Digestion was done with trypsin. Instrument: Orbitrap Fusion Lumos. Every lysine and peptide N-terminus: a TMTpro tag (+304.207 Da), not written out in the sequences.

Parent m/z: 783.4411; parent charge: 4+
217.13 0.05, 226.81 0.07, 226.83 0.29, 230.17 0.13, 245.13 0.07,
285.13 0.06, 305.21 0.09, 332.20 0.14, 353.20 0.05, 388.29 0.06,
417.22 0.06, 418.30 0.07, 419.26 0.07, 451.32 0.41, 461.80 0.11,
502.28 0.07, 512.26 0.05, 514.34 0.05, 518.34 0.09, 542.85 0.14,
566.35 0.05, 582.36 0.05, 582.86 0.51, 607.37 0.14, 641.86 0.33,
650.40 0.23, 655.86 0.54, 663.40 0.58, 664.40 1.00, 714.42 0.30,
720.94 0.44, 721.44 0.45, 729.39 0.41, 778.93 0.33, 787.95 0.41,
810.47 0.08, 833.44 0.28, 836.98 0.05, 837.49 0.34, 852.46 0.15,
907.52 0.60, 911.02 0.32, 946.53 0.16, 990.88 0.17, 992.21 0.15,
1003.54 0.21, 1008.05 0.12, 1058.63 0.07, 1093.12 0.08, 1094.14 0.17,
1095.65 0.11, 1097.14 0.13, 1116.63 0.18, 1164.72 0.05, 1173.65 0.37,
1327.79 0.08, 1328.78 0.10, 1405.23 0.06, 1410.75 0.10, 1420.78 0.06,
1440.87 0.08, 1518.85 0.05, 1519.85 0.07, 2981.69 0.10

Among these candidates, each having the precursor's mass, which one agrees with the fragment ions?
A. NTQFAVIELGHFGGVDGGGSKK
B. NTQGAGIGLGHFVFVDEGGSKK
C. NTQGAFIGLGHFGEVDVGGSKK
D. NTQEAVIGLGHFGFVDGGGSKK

Answer: B, NTQGAGIGLGHFVFVDEGGSKK. Count of matched b and y ions: 4 for A, 21 for B, 4 for C and 4 for D.

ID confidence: 99%
Marked peaks: 655.86: b(11)^2; 787.95: y(9)^2; 451.32: y(1); 729.39: b(12)^2; 1173.65: b(10); 837.49: y(10)^2; 778.93: b(13)^2; 911.02: y(11)^2; 714.42: y(8)^2; 833.44: b(6); 1003.54: b(8); 1116.63: b(9); 946.53: b(7); 852.46: b(14)^2; 542.85: y(5)^2; 607.37: y(6)^2; 1008.05: y(13)^2; 1328.78: y(7); 305.21: intact tag; 1093.12: y(15)^2; 419.26: b(1); 285.13: internal HF; 514.34: y(4)^2
Probably mixed in: KGQIEYIPFPDK (3+, m/z 783.13): 566.35: y(2); 663.40: y(3); 810.47: y(4); 907.52: y(5); 1164.72: b(5); 1327.79: b(6); 1440.87: b(7)